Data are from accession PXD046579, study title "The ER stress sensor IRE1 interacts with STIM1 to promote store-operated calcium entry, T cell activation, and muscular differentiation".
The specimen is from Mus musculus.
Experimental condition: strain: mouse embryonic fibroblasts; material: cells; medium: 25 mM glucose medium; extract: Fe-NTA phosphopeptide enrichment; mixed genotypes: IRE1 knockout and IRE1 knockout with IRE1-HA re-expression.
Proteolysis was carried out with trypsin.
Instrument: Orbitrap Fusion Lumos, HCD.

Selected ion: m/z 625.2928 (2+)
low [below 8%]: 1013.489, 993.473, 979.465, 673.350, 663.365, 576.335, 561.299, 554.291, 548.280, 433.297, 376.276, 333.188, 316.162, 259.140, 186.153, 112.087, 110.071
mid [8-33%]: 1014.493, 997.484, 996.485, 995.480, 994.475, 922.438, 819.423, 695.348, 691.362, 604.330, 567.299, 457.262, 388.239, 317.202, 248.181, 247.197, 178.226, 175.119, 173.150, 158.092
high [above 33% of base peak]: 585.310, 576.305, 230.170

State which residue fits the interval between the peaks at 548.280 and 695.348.
The two peaks differ by 147.068; this matches phenylalanine (F), residue mass 147.068.

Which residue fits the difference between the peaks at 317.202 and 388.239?
The gap equals 71.037 and corresponds to alanine (A), which has a residue mass of 71.037.

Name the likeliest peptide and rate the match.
{"(+229.16)-SAS(+79.97)FSQGTR": 0.99}

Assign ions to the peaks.
ion	m/z
imm(R-NH3)	112.087
y1-NH3	158.092
y1	175.119
tag ion	230.170
y2-NH3	259.140
y3-NH3	316.162
b1	317.202
y3	333.188
b2	388.239
b3-H3PO4	457.262
y5	548.280
parent-H3PO4++	576.305
b4-H3PO4	604.330
b5-H3PO4	691.362
y6	695.348
b6-H3PO4	819.423